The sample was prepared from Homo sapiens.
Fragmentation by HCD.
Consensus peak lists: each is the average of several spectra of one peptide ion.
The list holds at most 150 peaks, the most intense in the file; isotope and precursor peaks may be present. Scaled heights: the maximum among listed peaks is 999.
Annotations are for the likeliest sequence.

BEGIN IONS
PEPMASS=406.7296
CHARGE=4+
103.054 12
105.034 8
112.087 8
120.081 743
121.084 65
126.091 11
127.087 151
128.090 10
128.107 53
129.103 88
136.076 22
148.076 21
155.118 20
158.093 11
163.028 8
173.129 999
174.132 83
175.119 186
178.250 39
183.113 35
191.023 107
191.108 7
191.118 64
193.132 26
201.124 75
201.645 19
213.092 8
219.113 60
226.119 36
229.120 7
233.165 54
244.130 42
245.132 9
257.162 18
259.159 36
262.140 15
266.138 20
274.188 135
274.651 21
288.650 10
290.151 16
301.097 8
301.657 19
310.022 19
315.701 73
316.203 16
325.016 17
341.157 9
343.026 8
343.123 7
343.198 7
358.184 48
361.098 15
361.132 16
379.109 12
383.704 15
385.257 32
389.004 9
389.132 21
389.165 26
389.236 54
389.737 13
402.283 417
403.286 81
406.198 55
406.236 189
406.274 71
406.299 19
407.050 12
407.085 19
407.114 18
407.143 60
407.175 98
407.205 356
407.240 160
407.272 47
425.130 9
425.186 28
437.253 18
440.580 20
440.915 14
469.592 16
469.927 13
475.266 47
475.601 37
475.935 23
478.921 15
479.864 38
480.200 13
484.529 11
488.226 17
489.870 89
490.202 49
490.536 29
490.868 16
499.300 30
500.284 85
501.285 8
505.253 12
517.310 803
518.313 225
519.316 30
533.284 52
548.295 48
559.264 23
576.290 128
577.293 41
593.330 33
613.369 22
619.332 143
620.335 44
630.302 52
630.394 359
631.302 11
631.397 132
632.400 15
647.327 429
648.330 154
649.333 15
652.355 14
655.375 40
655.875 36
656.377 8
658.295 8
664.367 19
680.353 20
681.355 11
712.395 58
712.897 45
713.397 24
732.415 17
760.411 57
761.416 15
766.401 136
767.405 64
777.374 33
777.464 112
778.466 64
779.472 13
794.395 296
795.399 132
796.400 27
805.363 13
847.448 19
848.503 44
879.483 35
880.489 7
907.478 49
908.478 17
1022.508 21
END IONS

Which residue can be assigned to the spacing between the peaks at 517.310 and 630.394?
Here the gap is 113.084, a match for leucine or isoleucine (L/I) with its residue mass of 113.084.

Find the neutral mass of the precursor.
1622.889 Da, found by subtracting 1.00728 from the m/z and multiplying the difference by 4.

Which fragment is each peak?
175.119 (y1); 274.188 (y2); 402.283 (y3); 201.645 (y3++); 517.310 (y4); 259.159 (y4++); 630.394 (y5); 315.701 (y5++); 777.464 (y6); 389.236 (y6++); 848.503 (y7); 655.375 (y11++); 437.253 (y11+++); 712.395 (y12++); 475.266 (y12+++); 201.124 (b2); 847.448 (b8); 158.093 (y1-NH3); 257.162 (y2-NH3); 385.257 (y3-NH3); 193.132 (y3-NH3++); 499.300 (y4-H2O); 500.284 (y4-NH3); 613.369 (y5-NH3); 183.113 (b2-H2O); 173.129 (a2); 191.118 (int. FA-CO); 219.113 (int. FA); 229.120 (int. ID); 244.130 (int. DK); 290.151 (int. FAA); 343.198 (int. DKV); 358.184 (int. NSR); 505.253 (int. NSRF); 112.087 (imm R-NH3); 120.081 (imm F); 121.084 (imm F isotope); 174.132 (a2 isotope); 245.132 (int. DK isotope); 316.203 (y5++ isotope); 389.737 (y6++ isotope); 403.286 (y3 isotope); 475.601 (y12+++ isotope); 475.935 (y12+++ 2nd isotope); 501.285 (y4-NH3 isotope); 518.313 (y4 isotope); 519.316 (y4 2nd isotope); 631.397 (y5 isotope); 632.400 (y5 2nd isotope); 655.875 (y11++ isotope); 656.377 (y11++ 2nd isotope); 712.897 (y12++ isotope); 713.397 (y12++ 2nd isotope); 778.466 (y6 isotope); 779.472 (y6 2nd isotope)

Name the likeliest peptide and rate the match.
1. SLNSRFAAFIDKVR, 0.99

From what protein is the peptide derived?
Keratin, type II cuticular Hb3 (KRT83, P78385), residues 117 to 130; number of other genes with the same peptide: 3.

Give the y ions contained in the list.
y1, y2, y3, y4, y5, y6, y7, y11 and y12.

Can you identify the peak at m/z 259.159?
The peak at m/z 259.159 belongs to y4++, i.e. the last 4 residues (DKVR), charge 2+.